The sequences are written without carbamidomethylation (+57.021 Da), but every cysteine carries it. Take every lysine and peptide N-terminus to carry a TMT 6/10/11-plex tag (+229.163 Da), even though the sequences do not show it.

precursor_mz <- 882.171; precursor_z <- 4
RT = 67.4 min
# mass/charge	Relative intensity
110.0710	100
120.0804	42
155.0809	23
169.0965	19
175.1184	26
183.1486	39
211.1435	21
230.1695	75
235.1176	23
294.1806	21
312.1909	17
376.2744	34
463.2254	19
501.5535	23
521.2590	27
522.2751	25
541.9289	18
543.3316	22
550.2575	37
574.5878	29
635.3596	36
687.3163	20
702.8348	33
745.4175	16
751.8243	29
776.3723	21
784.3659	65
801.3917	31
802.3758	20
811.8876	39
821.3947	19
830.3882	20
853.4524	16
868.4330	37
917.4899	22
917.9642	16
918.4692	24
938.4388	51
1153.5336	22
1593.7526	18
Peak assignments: 175.1184: y1+, 463.2254: y5+, 550.2575: y6+, 687.3163: y7+, 784.3659: y8+, 938.4388: y10+, 1153.5336: y12+, 1593.7526: y16+, 802.3758: b5+, 751.8243: b10++, 501.5535: b10+++, 521.2590: b7-H3PO4++, 702.8348: b10-H3PO4++, 776.3723: b11-H3PO4++, 811.8876: b12-H3PO4++, 868.4330: b13-H3PO4++, 917.9642: b14-H3PO4++, 155.0809: internal GP, 183.1486: internal PL-CO, 211.1435: internal PL, 235.1176: internal PH, 294.1806: internal PLT-H2O, 312.1909: internal PLT, 110.0710: immonium H, 120.0804: immonium F, 230.1695: cleaved tag, 918.4692: b14-H3PO4++ 13C
Ranked matches: {"DNVEDRT[+79.9663]PEHFALVPLTESQGPPHSGSGSR": "90%"}
Modified residues: phosphorylation on T7
Molecular formula: C144[13C]4H231N43[15N]O54P
Theoretical neutral mass: 3524.6524 Da
Bond coverage: 10 of 29
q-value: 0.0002
Protein match: AF4/FMR2 family member 1 (AFF1, P51825)
Organism: Homo sapiens
Precursor neutral mass: 3524.655 Da

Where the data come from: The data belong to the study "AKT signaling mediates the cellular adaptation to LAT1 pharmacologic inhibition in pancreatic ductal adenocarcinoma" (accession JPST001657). Material from Homo sapiens was analysed. The enzyme used for digestion was trypsin. The experiment used Q Exactive as its mass spectrometer.